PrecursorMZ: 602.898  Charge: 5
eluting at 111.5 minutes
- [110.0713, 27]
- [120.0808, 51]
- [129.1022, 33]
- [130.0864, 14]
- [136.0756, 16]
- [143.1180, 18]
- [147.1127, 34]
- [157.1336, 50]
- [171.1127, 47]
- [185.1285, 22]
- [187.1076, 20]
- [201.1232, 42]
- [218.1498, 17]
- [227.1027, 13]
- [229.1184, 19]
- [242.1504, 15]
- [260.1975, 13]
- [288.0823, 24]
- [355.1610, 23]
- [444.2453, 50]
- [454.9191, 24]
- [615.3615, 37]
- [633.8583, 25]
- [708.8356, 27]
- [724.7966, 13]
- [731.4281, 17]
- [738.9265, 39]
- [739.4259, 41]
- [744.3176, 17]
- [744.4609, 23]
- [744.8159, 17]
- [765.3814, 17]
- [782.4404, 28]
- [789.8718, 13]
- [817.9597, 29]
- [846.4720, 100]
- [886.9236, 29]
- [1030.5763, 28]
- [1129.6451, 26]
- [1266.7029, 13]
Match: AITPEQVLDGDVNELTDM[Oxidation]VHHHVPEAK
Posterior probability: 90%
Also possible: nothing close
Calculated mass: 3009.4502 Da
Bonds covered: 7 of 26
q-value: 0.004
Species: Bos taurus
Peptide ends: one end was not made by the enzyme
Labelled peaks: H immonium = 110.0713, y1-H2O = 129.1022, y1-NH3 = 130.0864, y1 = 147.1127, a2 = 157.1336, b2 = 185.1285, y2-NH3 = 201.1232, y2 = 218.1498, internal DGD = 288.0823, internal PEQ = 355.1610, y4 = 444.2453, y12++ = 708.8356, y13++ = 765.3814, y15++ = 886.9236

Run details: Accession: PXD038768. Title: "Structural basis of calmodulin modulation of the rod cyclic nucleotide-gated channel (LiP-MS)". The biological material was derived from Bos taurus. The sample: material: rod outer segment membranes. Proteolytic enzyme: trypsin. Mass spectrometer Orbitrap Exploris 480, fragmentation HCD.